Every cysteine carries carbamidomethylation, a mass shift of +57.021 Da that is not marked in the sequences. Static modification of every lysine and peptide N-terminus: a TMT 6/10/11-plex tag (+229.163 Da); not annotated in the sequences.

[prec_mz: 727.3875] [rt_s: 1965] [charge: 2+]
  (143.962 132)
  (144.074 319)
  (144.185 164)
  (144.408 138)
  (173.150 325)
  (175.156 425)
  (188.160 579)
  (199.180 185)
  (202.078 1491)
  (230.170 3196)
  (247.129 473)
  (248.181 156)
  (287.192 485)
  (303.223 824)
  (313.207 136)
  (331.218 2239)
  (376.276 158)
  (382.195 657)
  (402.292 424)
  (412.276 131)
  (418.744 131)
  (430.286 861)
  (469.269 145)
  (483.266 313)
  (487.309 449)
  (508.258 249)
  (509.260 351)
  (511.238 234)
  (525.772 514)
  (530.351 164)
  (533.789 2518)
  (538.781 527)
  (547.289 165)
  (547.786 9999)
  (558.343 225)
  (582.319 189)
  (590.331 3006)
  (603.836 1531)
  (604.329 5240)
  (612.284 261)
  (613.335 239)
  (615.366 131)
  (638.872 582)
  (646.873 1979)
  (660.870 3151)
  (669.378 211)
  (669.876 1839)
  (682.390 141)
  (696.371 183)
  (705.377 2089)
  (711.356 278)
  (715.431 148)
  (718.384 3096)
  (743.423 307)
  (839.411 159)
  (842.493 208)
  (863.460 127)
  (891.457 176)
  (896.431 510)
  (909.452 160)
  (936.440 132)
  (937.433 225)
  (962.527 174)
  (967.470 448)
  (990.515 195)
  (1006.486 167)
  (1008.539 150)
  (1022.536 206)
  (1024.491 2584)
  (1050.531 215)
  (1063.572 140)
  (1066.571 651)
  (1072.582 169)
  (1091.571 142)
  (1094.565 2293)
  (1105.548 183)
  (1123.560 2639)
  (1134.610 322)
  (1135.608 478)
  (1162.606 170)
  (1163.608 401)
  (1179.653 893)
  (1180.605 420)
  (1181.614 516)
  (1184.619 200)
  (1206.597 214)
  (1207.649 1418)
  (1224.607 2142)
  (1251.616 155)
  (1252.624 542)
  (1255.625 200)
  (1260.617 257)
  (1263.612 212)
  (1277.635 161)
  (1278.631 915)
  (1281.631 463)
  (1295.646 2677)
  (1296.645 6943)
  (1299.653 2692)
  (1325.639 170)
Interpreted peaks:
y_2	247.129
y_4	511.238
y_5	612.284
y_6	711.356
y_7	839.411
y_8	896.431
y_9	967.470
y_10	1024.491
y_11	1123.560
b_1	331.218
b_2	430.286
b_3	487.309
b_4	558.343
b_5	615.366
b_6	743.423
b_7	842.493
b_9	1094.565
b_10	1207.649
y_10-H2O	1006.486
y_11-H2O	1105.548
b_2-H2O	412.276
a_1	303.223
a_2	402.292
a_4	530.351
a_6	715.431
a_9	1066.571
a_10	1179.653
p-H2O 2+	718.384
cleaved tag	230.170
Peptide: TVGAGQVTEIID, carrying a sodium ion in place of a proton (+21.982 Da) at an undetermined site
Estimated probability: 0.90
Competing matches: nothing close
Source protein: Elongation factor Tu (tuf, A0A411DI46)
Location: 384-395
Observed mass: 1452.760 Da

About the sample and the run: The sample was prepared from Chryseobacterium sp. P567. Recorded for this sample: strain: WX1; material: cells; time: 24 h; medium: doxycycline degradation medium. Digestion protease: trypsin. These are HCD spectra acquired on Orbitrap Exploris 480.